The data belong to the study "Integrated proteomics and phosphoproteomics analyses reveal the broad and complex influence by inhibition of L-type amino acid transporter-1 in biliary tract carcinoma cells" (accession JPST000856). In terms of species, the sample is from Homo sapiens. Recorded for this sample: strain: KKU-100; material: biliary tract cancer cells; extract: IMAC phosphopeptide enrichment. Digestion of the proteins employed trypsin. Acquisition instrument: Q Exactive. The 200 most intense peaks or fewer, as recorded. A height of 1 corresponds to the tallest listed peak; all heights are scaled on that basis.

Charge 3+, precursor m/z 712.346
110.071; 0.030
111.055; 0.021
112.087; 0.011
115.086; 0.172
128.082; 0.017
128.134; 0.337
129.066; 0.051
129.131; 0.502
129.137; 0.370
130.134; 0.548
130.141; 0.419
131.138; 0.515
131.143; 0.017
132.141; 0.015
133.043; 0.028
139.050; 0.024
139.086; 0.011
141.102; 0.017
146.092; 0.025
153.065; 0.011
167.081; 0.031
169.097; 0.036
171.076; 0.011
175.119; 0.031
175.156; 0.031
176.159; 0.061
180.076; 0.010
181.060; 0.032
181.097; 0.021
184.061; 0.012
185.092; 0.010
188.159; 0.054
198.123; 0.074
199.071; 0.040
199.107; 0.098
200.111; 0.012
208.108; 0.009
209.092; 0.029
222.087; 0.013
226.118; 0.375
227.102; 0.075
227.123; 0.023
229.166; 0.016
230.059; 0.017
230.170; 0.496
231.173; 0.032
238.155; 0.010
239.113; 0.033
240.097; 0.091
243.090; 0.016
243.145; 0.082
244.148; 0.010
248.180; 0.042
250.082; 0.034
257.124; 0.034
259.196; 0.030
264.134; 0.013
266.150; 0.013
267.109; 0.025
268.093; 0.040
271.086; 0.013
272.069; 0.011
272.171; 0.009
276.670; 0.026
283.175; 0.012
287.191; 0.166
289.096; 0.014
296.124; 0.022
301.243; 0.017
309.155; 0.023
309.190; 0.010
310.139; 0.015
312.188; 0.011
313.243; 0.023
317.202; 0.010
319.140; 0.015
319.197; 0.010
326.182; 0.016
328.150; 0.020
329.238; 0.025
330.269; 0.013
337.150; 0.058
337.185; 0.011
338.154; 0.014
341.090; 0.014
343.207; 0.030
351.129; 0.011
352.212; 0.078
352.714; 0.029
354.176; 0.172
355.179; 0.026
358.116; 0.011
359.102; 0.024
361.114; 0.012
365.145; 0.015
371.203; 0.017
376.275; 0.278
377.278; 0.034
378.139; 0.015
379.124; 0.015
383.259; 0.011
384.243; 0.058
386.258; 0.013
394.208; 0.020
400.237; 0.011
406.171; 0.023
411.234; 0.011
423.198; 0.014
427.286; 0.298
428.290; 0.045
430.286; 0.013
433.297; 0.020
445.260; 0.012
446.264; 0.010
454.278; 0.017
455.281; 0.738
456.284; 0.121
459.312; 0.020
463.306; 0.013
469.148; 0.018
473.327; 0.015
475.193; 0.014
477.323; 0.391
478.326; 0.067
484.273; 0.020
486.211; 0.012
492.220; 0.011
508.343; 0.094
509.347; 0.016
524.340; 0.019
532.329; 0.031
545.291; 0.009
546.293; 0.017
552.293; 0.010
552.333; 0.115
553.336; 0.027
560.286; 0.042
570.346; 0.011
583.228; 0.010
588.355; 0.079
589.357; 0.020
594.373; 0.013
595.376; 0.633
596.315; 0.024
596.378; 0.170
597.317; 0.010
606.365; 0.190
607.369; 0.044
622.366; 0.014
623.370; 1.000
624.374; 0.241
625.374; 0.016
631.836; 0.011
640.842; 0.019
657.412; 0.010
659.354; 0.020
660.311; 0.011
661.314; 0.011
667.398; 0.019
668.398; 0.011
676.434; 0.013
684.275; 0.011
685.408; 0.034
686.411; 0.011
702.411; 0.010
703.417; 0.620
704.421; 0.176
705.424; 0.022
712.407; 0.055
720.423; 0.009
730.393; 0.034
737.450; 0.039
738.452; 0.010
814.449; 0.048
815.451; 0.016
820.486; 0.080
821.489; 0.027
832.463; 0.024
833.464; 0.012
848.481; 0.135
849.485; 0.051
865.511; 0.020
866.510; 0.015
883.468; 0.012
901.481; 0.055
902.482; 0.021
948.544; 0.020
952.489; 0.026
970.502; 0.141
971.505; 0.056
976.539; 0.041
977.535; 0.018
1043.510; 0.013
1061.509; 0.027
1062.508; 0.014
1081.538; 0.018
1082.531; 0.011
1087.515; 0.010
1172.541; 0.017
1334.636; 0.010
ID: (tmt)-GPAPAPQQC(cam)S(ph)EPETK(tmt)
Assignment confidence: 0.99
Elemental formula: C82[13C]8H146N21[15N]2O32PS; Calculated mass: 2134.0172 Da
Assigned peaks:
128.134	tag reporter
129.131	tag reporter
129.137	tag reporter
130.134	tag reporter
130.141	tag reporter
131.138	tag reporter
131.143	tag reporter
132.141	tag reporter isotope
133.043	immonium C(cam)
141.102	internal-PA-28
169.097	internal-PA
198.123	internal-PQ-28
199.107	internal-EP-28
200.111	internal-EP-28 isotope
209.092	internal-EP-18
226.118	internal-PQ
227.102	internal-EP
227.123	internal-PQ isotope
230.170	intact tag
231.173	intact tag isotope
257.124	internal-QQ
259.196	a1
266.150	internal-PAP
287.191	b1
289.096	internal-QC(cam)
310.139	internal-PET-18
328.150	internal-PET
337.185	internal-PAPA
343.207	y4-18(2+)
352.212	y4(2+)
352.714	y4(2+) isotope
354.176	internal-PQQ
355.179	internal-PQQ isotope
376.275	y1
377.278	y1 isotope
384.243	b2
394.208	internal-PAPQ
427.286	a3
428.290	a3 isotope
455.281	b3
456.284	b3 isotope
459.312	y2-18
477.323	y2
478.326	y2 isotope
524.340	a4
552.333	b4
553.336	b4 isotope
588.355	y3-18
589.357	y3-18 isotope
595.376	a5
596.378	a5 isotope
606.365	y3
607.369	y3 isotope
623.370	b5
624.374	b5 isotope
625.374	b5 2nd isotope
685.408	y4-18
686.411	y4-18 isotope
702.411	b6-18
703.417	y4
704.421	y4 isotope
705.424	y4 2nd isotope
720.423	b6
814.449	y5-18
815.451	y5-18 isotope
820.486	a7
821.489	a7 isotope
832.463	y5
833.464	y5 isotope
848.481	b7
849.485	b7 isotope
901.481	y6-98
902.482	y6-98 isotope
948.544	a8
976.539	b8
977.535	b8 isotope
1061.509	y7-98
1062.508	y7-98 isotope
1334.636	b11-98